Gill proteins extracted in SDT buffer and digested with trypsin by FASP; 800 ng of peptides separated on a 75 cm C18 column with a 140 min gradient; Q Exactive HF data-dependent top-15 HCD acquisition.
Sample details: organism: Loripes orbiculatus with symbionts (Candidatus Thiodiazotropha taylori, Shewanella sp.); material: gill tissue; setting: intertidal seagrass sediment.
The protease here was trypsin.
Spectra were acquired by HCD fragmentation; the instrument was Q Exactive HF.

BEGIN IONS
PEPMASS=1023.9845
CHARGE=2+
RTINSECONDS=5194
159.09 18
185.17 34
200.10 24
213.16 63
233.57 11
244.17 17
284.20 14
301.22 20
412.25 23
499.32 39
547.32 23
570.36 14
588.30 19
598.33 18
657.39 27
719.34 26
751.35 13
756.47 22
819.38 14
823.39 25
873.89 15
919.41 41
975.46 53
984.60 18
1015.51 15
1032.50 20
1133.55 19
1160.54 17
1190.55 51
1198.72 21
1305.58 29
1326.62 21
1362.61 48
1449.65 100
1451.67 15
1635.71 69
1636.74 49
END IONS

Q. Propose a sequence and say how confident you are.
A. VIAQWSGDGTLAEMENTPK, 0.90

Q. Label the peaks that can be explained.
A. 159.09 immonium W, 185.17 a2+, 200.10 int(AQ), 213.16 b2+, 244.17 y2+, 284.20 b3+, 412.25 b4+, 588.30 y5+, 598.33 b5+, 719.34 y6+, 873.89 y16-NH3++, 919.41 y8+, 1032.50 y9+, 1133.55 y10+, 1190.55 y11+, 1305.58 y12+, 1362.61 y13+, 1449.65 y14+, 1635.71 y15+

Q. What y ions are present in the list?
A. y2, y5, y6, y8, y9, y10, y11, y12, y13, y14 and y15.